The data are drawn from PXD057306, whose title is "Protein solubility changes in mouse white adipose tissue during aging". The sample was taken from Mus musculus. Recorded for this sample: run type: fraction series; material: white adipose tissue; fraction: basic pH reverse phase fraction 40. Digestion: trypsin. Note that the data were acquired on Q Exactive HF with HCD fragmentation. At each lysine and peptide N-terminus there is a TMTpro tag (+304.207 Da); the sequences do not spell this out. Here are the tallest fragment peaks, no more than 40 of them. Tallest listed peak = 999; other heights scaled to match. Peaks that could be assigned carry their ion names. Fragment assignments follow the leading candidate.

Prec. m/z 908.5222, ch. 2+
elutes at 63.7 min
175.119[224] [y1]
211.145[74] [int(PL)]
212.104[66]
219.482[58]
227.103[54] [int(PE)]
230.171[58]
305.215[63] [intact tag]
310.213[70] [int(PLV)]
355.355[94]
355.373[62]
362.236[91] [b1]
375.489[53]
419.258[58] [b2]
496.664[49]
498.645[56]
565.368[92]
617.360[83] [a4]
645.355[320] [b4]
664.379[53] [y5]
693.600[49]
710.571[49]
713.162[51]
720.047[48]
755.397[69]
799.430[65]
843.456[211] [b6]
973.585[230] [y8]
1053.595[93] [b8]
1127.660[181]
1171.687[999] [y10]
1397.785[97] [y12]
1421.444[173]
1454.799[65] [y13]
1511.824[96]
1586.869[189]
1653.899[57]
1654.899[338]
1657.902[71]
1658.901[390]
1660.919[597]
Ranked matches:
1. GGPEPTPLVQTFLR, probability 0.99
Modified residues: only the fixed ones
Chemical formula: C77[13C]7H135N19[15N]2O23
Share of listed intensity explained: 48%
Backbone bonds with an ion: 7 of 13
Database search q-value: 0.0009
Protein match: Vitamin K-dependent gamma-carboxylase (Ggcx, Q9QYC7)
Residues: 648-661
Residues whose order the peaks leave open: P3-E4, P5-T6, P7-L8, Q10-L13